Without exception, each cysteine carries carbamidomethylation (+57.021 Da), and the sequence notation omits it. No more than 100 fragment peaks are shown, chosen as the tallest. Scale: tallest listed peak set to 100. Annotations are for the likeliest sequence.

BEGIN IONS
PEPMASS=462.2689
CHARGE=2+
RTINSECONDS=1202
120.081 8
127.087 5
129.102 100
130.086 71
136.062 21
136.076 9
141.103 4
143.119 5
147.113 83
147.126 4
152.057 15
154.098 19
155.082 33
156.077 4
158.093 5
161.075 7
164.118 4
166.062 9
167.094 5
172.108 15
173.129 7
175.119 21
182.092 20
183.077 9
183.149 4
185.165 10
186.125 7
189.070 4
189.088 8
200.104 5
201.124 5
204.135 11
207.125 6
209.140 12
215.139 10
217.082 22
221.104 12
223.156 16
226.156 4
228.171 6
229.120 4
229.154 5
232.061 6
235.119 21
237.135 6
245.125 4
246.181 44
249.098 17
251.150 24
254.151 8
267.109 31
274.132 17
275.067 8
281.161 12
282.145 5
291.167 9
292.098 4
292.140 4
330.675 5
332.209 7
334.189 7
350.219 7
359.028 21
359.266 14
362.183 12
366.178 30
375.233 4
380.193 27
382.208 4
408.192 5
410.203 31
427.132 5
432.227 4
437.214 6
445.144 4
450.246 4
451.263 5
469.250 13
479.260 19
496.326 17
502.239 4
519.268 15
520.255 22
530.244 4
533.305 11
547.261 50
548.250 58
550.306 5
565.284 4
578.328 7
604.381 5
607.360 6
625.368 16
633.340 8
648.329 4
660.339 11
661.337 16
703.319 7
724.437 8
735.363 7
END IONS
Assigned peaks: 147.11 -> y1; 246.18 -> y2; 359.27 -> y3; 496.33 -> y4; 625.37 -> y5; 724.44 -> y6; 200.10 -> b2; 129.10 -> y1-H2O; 130.09 -> y1-NH3; 228.17 -> y2-H2O; 229.15 -> y2-NH3; 607.36 -> y5-H2O; 182.09 -> b2-H2O; 183.08 -> b2-NH3; 281.16 -> b3-H2O; 282.15 -> b3-NH3; 410.20 -> b4-H2O; 547.26 -> b5-H2O; 548.25 -> b5-NH3; 274.13 -> b5-H2O++; 661.34 -> b6-NH3; 330.68 -> b6-H2O++; 172.11 -> a2; 350.22 -> int HLV; 362.18 -> int EHL-H2O; 366.18 -> int VEH; 380.19 -> int EHL; 437.21 -> int AVEH; 479.26 -> int VEHL
What it could be: {"QAVEHLVK": "99%"}
Calculated monoisotopic mass: 922.5236 Da; Mass error: -0.4 ppm; Bonds covered: 6 of 7; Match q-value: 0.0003; Source protein: Phosphocarrier protein HPr (hpr, B4EZR6); Position in protein: 72-79; Taxon: Proteus mirabilis; Precursor neutral mass: 922.523 Da; Stretches of unproven order: Q1-A2

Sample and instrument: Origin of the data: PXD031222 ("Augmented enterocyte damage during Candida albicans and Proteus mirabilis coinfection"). The study covers Candida albicans and Proteus mirabilis HI4320. Recorded for this sample: strain: HI4320; medium: KBM cell culture medium; treatment: none (unconditioned medium); time: 5 h. Proteins were proteolysed with trypsin. The spectra were recorded on Q Exactive HF.